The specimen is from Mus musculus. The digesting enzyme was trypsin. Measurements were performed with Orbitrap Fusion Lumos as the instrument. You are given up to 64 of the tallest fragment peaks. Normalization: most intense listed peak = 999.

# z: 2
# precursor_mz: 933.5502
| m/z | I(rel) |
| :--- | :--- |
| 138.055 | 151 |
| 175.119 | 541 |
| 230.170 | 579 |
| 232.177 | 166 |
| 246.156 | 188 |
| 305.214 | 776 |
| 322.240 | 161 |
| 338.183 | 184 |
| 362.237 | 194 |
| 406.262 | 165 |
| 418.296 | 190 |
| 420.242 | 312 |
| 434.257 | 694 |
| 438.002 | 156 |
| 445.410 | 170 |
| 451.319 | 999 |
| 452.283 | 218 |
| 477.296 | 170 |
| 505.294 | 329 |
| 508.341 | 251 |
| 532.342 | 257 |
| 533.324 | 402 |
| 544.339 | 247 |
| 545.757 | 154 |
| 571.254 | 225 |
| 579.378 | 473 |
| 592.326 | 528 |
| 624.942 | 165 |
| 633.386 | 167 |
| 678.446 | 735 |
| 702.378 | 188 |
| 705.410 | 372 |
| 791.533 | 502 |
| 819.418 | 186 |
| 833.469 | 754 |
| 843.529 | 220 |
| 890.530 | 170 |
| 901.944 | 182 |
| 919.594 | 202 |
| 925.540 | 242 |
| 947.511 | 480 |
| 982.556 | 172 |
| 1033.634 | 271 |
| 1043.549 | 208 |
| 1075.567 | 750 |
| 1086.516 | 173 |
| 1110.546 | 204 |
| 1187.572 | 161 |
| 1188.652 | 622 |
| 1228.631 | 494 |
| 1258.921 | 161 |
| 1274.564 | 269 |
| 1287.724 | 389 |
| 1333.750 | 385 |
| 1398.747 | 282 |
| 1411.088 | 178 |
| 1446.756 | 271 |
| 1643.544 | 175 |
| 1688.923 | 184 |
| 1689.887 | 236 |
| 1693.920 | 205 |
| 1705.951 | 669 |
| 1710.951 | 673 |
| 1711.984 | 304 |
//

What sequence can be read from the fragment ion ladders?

The neutral mass is 1865.086 Da for the 2+ precursor at m/z 933.5502.

y series (read from the C-terminus; start 19.018, water plus a proton):
y1 451.319: +432.301 = K(+304.21)
y2 579.378: +128.059 = Q
y3 678.446: +99.068 = V
y4 791.533: +113.087 = L/I
y5 919.594: +128.061 = Q
y6 1033.634: +114.040 = N
Final y -> MH+: 832.46 = a gap, not read here

Take a proton (1.007) as the start and read the b series from the N-terminus:
b1 434.257: +433.250 = E with the terminal +304.21
b2 505.294: +71.037 = A
b3 592.326: +87.032 = S
b4 705.410: +113.084 = L/I
b5 833.469: +128.059 = Q
b6 947.511: +114.042 = N
b7 1075.567: +128.056 = Q
b8 1188.652: +113.085 = L/I
b9 1287.724: +99.072 = V
Last b ion to MH+ minus water: 560.36 = a gap consistent with K(+304.21) + Q

The peptide comes out as (tmtpro)-EASLQNQIVQK(tmtpro), calculated mass 1865.087 Da. These steps cannot tell L from I.

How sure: 0.99
Assignments: intact tag 305.214, a1 406.262, b1 434.257, y1 451.319, a2 477.296, b2 505.294, y2 579.378, b3 592.326, y3 678.446, b4 705.410, y4 791.533, b5 833.469, y5 919.594, b6 947.511, y6 1033.634, b7 1075.567, b8 1188.652, b9 1287.724, b10-NH3 1398.747